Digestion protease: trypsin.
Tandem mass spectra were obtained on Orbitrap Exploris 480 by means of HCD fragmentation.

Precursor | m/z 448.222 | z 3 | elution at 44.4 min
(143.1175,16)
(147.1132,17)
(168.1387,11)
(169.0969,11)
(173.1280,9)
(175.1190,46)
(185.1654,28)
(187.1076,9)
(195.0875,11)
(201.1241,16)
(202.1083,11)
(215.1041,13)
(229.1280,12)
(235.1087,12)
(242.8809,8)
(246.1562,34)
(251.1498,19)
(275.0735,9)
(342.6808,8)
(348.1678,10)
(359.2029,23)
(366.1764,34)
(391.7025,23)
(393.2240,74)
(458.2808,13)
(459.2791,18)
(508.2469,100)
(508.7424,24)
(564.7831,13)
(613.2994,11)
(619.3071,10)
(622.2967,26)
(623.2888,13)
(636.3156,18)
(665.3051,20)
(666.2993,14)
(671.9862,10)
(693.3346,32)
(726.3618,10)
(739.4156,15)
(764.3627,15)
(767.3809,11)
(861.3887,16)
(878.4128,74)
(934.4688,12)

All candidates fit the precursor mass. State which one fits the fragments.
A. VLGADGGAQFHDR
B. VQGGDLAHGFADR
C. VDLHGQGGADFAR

Answer: C (VDLHGQGGADFAR). The matched b and y ions number 2 for A, 3 for B and 11 for C.

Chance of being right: 99%
Peak assignments:
mz,ion
175.1190,y1
187.1076,a2
195.0875,internal HG
215.1041,b2
229.1280,y2-17
246.1562,y2
251.1498,internal LH
366.1764,internal DLH
393.2240,y3
508.2469,y4
564.7831,y11^2
613.2994,y12-18^2
622.2967,y12^2
636.3156,y6
693.3346,y7
764.3627,b8
861.3887,y9-17
878.4128,y9